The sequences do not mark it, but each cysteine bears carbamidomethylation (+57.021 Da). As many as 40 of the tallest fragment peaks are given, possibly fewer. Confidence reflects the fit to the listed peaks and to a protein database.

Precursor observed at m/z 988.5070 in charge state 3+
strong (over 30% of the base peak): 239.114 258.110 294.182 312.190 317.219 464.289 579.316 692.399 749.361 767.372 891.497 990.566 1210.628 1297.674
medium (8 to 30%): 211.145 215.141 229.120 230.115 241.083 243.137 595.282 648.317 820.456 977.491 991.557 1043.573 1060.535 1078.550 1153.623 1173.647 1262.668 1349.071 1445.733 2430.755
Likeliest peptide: THLQDATPLTLAQEFSGYVAQLDFGIK (near certain)
PTMs: none
Molecular formula: C135H207N33O42
Precursor mass error: -2.9 ppm
Bond coverage: 16 of 26
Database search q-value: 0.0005
Neutral mass: 2962.499 Da
Peak assignments: 211.145 -> int. PL; 215.141 -> int. LT; 229.120 -> int. LD; 230.115 -> int. QE-CO; 239.114 -> b_2; 258.110 -> int. QE; 294.182 -> int. TPL-H2O; 312.190 -> int. TPL; 317.219 -> y_3; 464.289 -> y_4; 579.316 -> y_5; 595.282 -> b_5; 648.317 -> b_6-H2O; 692.399 -> y_6; 749.361 -> b_7-H2O; 767.372 -> b_7; 820.456 -> y_7; 891.497 -> y_8; 977.491 -> b_9; 990.566 -> y_9; 1060.535 -> b_10-H2O; 1078.550 -> b_10; 1153.623 -> y_10; 1173.647 -> b_11-H2O; 1210.628 -> y_11; 1262.668 -> b_12; 1297.674 -> y_12

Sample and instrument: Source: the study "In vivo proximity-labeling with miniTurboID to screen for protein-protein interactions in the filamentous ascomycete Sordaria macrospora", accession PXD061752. The specimen is from Sordaria macrospora. Recorded for this sample: material: mycelium, biotin affinity-enriched proteins; medium: Biomalt maize medium. The enzyme used for digestion was trypsin. The mass spectrometer was Q Exactive HF. Fragments with a clear isotope pattern were recalculated as singly charged ions.